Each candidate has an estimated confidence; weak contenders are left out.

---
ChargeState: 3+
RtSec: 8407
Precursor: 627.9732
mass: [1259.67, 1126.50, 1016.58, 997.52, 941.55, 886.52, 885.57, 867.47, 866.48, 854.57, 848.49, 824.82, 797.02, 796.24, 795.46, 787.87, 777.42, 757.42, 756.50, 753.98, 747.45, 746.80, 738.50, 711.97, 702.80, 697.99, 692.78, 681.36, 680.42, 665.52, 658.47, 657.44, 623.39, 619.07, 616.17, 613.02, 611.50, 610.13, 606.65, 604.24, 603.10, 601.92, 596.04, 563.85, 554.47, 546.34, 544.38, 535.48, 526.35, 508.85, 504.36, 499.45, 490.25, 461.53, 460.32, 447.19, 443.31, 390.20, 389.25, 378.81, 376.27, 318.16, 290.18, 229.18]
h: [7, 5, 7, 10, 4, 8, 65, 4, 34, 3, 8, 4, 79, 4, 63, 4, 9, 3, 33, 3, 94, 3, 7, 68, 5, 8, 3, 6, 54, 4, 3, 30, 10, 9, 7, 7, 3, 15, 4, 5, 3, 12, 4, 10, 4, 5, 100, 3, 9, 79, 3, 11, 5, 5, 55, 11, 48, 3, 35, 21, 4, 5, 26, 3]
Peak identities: y2 (290.18) | b6++ (378.81) | y3 (389.25) | y3 M+1 (390.20) | y4-NH3 or b7++ (443.31) | y4 (460.32) | y9-H2O++ (490.25) | y9++ (499.45) | b8++ (508.85) | b4 (526.35) | b9-H2O++ (535.48) | b9++ (544.38) | y10++ (563.85) | b10++ (601.92) | y5 (623.39) | b5 (657.44) | b5 M+1 (658.47) | y6 (680.42) | y6 M+1 (681.36) | b12++ (711.97) | b13++ (747.45) | b6 (756.50) | b6 M+1 (757.42) | y7-H2O (777.42) | y7 (795.46) | b14++ (797.02) | y8-H2O (848.49) | b15++ (854.57) | y8 (866.48) | b7 (885.57) | b7 M+1 (886.52) | y9 (997.52) | b8 (1016.58) | y10 (1126.50) | b11 (1259.67)
Putative IDs:
1. [TMT6plex]-PGAAMVEMADGYAVDR, 99%
Formula: C77[13C]4H129N20[15N]O26S2
Mass error: +0.7 ppm
Explained intensity: 87%
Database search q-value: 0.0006
Taxon: Homo sapiens
Order taken from the database: P1-A4

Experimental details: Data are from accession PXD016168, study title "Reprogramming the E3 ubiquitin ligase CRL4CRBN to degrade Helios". The material is from Homo sapiens. Conditions of this sample: run type: fraction series; strain: Jurkat; material: cells; health: T-cell acute lymphoblastic leukemia cell line; time: 4 hours; tmt channels: vehicle (DMSO) x3, ALV1 1 µM, ALV2 1 µM; fraction: 19. Protease: trypsin. Run on Orbitrap Fusion Lumos, fragmented with CID. The fragment scans are low resolution (about ±0.5 m/z).